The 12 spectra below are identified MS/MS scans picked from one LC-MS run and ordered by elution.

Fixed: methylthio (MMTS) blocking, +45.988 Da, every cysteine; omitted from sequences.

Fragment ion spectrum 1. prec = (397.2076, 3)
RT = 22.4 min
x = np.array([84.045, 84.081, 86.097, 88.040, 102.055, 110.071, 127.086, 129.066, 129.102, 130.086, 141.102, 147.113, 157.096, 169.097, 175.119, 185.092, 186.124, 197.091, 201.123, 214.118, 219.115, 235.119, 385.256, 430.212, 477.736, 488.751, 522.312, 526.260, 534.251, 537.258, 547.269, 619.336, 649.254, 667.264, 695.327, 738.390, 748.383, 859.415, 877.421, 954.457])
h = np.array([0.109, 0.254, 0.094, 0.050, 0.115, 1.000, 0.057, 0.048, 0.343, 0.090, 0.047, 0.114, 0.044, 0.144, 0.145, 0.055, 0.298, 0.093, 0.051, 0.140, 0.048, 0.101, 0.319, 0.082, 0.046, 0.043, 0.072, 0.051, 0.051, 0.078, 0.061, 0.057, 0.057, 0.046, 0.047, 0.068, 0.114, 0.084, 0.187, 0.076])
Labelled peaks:
- y1, 147.113
- y5, 619.336
- y6, 748.383
- y7, 877.421
- y8++, 488.751
- b2, 214.118
- y1-H2O, 129.102
- y1-NH3, 130.086
- y7-H2O, 859.415
- y7-H2O++, 430.212
- y9-NH3++, 537.258
- b2-NH3, 197.091
- a2, 186.124
- immonium E-H2O, 84.045
- immonium K-NH3, 84.081
- immonium E, 102.055
Putative peptide: VNVEENKTEK, near certain
Likely interfering peptide: HPSESEHPIR [z=3] - y1 175.119, b2 235.119, y3 385.256, y4 522.312, b6 667.264, y6 738.390, y8 954.457

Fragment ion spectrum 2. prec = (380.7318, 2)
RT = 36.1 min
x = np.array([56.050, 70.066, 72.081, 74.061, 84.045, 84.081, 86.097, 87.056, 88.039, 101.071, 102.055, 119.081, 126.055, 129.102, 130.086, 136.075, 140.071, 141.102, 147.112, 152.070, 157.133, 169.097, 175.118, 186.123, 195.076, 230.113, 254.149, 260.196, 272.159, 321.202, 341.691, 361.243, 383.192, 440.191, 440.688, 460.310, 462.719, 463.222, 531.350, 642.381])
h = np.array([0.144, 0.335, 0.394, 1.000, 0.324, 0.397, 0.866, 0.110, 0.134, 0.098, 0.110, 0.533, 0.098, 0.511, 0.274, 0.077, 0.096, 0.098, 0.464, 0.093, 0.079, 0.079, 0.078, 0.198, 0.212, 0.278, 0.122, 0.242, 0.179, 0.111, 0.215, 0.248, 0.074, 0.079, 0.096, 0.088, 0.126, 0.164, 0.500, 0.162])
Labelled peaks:
- y1, 147.112
- y2, 260.196
- y3, 361.243
- y4, 460.310
- y5, 531.350
- b2, 230.113
- y1-H2O, 129.102
- y1-NH3, 130.086
- y6-NH3, 642.381
- y6-H2O++, 321.202
- b4-NH3, 383.192
- a1, 74.061
- int(AVT-H2O), 254.149
- int(AVT), 272.159
- immonium V, 72.081
- immonium Q-NH3, 84.045
- immonium K-NH3, 84.081
- immonium L/I, 86.097
- immonium Q, 101.071
Putative peptide: TQAVTLK, near certain

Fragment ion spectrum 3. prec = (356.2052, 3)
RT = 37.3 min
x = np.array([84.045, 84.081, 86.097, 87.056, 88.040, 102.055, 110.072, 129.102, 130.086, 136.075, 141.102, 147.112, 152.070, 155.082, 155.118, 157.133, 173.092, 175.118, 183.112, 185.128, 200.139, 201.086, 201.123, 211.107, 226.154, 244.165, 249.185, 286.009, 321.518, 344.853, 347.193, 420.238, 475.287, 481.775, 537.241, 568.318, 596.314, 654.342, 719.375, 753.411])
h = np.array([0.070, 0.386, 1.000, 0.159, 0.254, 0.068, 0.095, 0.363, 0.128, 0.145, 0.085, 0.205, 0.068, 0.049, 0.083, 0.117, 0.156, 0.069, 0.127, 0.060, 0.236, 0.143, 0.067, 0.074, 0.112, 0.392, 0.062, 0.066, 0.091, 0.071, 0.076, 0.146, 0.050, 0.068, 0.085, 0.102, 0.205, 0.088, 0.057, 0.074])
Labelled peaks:
- y1, 147.112
- y2, 244.165
- y7++, 420.238
- y1-H2O, 129.102
- y1-NH3, 130.086
- y2-H2O, 226.154
- b2-NH3, 211.107
- a1, 87.056
- a2, 200.139
- immonium K-NH3, 84.081
- immonium L/I, 86.097
- immonium D, 88.040
Putative peptide: NINDRPIPK, very likely

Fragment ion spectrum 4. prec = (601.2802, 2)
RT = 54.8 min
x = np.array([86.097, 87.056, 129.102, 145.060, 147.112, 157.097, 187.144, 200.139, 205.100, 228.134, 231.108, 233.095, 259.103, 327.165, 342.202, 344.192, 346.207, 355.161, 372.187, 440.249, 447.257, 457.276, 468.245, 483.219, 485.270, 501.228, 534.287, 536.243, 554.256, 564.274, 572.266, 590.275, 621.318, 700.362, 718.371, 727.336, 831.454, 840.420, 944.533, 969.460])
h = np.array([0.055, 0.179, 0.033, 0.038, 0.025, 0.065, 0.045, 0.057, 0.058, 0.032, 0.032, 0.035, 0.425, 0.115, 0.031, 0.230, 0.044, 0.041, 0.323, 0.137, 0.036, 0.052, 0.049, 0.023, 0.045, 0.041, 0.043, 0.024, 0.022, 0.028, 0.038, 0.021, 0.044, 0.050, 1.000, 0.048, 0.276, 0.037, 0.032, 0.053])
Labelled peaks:
- y5, 564.274
- y6, 727.336
- y7, 840.420
- y8, 969.460
- b2, 233.095
- a2, 205.100
- immonium L/I, 86.097
- immonium N, 87.056
Putative peptide: TMELYSNSTR, very likely

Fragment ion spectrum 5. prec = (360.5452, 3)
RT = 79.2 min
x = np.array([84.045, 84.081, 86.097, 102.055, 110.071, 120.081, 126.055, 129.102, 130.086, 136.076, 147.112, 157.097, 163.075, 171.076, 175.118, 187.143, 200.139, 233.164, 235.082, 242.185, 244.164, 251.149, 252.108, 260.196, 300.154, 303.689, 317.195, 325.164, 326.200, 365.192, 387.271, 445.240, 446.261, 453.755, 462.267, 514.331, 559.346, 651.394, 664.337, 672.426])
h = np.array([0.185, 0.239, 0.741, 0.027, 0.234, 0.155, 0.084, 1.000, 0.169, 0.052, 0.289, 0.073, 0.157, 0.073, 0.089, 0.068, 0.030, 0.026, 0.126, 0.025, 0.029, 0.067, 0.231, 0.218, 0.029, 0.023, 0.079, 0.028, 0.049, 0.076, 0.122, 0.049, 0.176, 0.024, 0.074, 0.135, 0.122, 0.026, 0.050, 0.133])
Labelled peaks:
- y1, 147.112
- y2, 260.196
- y4, 446.261
- y5, 559.346
- y6, 672.426
- y8++, 462.267
- b2, 157.097
- y1-NH3, 130.086
- y2-H2O, 242.185
- y8-NH3++, 453.755
- a2, 129.102
- int(HL), 251.149
- int(NH), 252.108
- int(LGE), 300.154
- int(NHL), 365.192
- immonium E-H2O, 84.045
- immonium K-NH3, 84.081
- immonium L/I, 86.097
- immonium E, 102.055
- immonium H, 110.071
Putative peptide: GVNHLLGELK, near certain

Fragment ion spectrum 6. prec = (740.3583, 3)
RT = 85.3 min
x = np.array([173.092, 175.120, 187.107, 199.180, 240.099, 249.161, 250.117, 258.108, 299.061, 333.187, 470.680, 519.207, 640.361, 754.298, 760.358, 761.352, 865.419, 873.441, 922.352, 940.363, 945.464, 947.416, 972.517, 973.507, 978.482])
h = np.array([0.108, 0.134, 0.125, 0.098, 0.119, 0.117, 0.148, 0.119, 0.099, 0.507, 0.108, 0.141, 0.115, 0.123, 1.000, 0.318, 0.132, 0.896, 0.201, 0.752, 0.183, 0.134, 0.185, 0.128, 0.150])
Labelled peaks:
- y1, 175.120
- y3, 333.187
- y8, 760.358
- y9, 873.441
- y10, 972.517
- y13++, 640.361
- b7, 754.298
- b9, 940.363
- b9++, 470.680
- b10++, 519.207
- b9-H2O, 922.352
- int(AT), 173.092
Putative peptide: HEATAEDEGPPLVIGSPADGTR, very likely

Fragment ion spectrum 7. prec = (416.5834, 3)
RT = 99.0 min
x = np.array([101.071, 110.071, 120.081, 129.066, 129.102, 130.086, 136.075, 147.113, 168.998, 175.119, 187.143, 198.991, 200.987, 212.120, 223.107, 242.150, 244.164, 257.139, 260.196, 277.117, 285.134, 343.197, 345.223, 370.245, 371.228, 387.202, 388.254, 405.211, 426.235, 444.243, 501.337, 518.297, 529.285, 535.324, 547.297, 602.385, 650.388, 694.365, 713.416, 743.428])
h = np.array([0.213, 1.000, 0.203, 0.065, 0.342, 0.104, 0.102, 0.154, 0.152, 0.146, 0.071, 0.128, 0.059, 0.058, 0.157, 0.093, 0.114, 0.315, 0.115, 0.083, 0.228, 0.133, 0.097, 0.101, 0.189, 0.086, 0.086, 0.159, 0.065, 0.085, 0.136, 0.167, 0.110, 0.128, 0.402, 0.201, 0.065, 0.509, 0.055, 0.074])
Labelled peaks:
- y1, 147.113
- y2, 260.196
- y3, 388.254
- y4, 501.337
- y5, 602.385
- b3, 405.211
- b4, 518.297
- y1-H2O, 129.102
- y1-NH3, 130.086
- y3-H2O, 370.245
- y3-NH3, 371.228
- y6-NH3, 713.416
- b3-H2O, 387.202
- int(LQT), 343.197
- immonium Q, 101.071
- immonium F, 120.081
Putative peptide: KFELQTIQIK, near certain

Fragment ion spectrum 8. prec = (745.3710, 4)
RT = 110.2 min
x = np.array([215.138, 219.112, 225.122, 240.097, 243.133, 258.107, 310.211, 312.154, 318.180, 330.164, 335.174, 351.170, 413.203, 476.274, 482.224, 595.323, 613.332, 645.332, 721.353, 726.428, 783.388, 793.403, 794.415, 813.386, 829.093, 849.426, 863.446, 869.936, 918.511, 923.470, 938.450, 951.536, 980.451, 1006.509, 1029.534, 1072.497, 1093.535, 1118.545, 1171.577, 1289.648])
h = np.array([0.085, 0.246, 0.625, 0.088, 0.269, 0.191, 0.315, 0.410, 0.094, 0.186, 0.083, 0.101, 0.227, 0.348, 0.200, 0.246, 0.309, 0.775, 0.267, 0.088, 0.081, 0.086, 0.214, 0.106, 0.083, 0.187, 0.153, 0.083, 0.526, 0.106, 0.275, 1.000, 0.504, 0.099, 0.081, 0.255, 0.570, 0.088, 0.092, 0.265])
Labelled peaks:
- y4, 476.274
- y5, 613.332
- y6, 726.428
- y8, 951.536
- y10++, 595.323
- y14++, 813.386
- y15++, 869.936
- y16++, 938.450
- y21+++, 783.388
- b2, 243.133
- b3, 330.164
- b2-H2O, 225.122
- b3-H2O, 312.154
- b4-H2O, 413.203
- a2, 215.138
Putative peptide: (ac)-SISTSLNSASIHLSSM(ox)DTHPQLHSLTR, very likely

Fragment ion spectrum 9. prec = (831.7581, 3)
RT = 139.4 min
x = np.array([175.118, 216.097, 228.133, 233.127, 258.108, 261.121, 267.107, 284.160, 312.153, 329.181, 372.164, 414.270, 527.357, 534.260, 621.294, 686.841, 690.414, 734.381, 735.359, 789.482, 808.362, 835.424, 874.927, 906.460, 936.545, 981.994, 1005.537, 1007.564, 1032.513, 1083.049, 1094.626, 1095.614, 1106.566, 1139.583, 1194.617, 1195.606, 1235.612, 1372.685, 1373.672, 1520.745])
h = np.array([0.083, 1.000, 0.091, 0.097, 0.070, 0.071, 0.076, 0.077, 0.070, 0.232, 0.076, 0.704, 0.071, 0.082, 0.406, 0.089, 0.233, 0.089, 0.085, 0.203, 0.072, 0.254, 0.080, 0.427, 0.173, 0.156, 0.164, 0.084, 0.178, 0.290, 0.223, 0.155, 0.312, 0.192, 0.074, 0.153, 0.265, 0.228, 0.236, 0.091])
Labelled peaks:
- y1, 175.118
- y5, 534.260
- y6, 621.294
- y7, 734.381
- y8, 835.424
- y9, 906.460
- y10, 1005.537
- y11, 1106.566
- y12, 1235.612
- y13, 1372.685
- y13++, 686.841
- y16++, 874.927
- y18++, 981.994
- y19++, 1032.513
- y20++, 1083.049
- y21++, 1139.583
- b2, 216.097
- b3, 329.181
- b3-NH3, 312.153
- int(NL), 228.133
- int(HE), 267.107
Putative peptide: TNLTTTLTQFHETVATISSSNAR, near certain

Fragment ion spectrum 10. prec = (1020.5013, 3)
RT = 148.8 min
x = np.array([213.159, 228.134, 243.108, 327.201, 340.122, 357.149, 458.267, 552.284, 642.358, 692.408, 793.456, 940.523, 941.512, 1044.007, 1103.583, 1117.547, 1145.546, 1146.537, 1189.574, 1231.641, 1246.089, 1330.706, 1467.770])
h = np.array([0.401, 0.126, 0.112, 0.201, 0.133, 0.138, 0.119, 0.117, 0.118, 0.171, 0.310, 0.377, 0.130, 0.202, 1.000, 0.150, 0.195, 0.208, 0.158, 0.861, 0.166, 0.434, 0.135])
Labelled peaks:
- y5, 692.408
- y6, 793.456
- y7, 940.523
- y8, 1103.583
- y9, 1231.641
- y10, 1330.706
- y11, 1467.770
- y19++, 1145.546
- y21++, 1246.089
- b2, 213.159
- b3, 327.201
- int(IN), 228.134
- int(NQ), 243.108
- int(NNQ), 357.149
Putative peptide: VINNQNSGFSTLSDDHVQYFTYQILR, very likely

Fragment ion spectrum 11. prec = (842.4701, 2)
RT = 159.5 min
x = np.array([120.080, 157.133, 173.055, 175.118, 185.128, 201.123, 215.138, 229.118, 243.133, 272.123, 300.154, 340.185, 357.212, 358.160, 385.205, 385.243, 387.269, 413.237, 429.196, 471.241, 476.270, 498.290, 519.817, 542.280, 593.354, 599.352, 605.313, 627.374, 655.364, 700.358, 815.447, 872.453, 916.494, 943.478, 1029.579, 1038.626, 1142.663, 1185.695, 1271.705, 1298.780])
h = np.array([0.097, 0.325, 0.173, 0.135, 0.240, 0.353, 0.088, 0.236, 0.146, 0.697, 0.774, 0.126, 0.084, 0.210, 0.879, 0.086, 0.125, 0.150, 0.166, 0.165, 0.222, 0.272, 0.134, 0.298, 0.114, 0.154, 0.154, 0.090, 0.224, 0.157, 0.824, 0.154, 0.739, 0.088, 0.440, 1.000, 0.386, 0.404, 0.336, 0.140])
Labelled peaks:
- y4, 476.270
- y5, 605.313
- y7, 815.447
- y8, 916.494
- y9, 1029.579
- y10, 1142.663
- y11, 1271.705
- b2, 185.128
- b3, 300.154
- b4, 413.237
- b5, 542.280
- b6, 655.364
- a2, 157.133
- a4, 385.243
- int(SL), 201.123
- int(LT), 215.138
- int(ID), 229.118
- int(IE), 243.133
- int(PIE), 340.185
- int(DIE), 358.160
- int(IDIE), 471.241
Putative peptide: AIDIELLTPIESLEK, very likely

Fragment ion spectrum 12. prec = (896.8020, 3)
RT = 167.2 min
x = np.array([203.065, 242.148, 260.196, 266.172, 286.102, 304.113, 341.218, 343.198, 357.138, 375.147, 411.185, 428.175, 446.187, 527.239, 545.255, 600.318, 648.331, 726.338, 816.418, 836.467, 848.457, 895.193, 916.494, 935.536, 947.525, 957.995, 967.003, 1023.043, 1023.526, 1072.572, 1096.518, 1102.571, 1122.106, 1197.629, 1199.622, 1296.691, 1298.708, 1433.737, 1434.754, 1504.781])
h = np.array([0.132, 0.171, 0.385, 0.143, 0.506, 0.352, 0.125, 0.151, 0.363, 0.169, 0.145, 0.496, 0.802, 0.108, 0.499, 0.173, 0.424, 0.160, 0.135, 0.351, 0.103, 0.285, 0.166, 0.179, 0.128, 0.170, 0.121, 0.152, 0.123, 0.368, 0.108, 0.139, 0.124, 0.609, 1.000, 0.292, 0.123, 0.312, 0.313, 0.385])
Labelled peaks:
- y2, 260.196
- y8, 836.467
- y9, 935.536
- y12, 1296.691
- y13, 1433.737
- y14, 1504.781
- y19++, 1023.043
- y20++, 1072.572
- y21++, 1122.106
- b2, 203.065
- b3, 304.113
- b4, 375.147
- b5, 446.187
- b6, 545.255
- b3-H2O, 286.102
- b4-H2O, 357.138
- b5-H2O, 428.175
- b6-H2O, 527.239
- int(LQ), 242.148
- int(VLQ), 341.218
- int(TAAV), 343.198
Putative peptide: SDTAAVVLQEGIAHVCLVTSSSTILK, near certain

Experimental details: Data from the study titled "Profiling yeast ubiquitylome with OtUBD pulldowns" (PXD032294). The sample under study is from Saccharomyces cerevisiae. Conditions of this sample: material: whole cell lysate, affinity pulldown eluate; medium: YPD; time: mid-exponential phase. The protein sample was treated with trypsin for digestion. The experiment used Q Exactive as its mass spectrometer.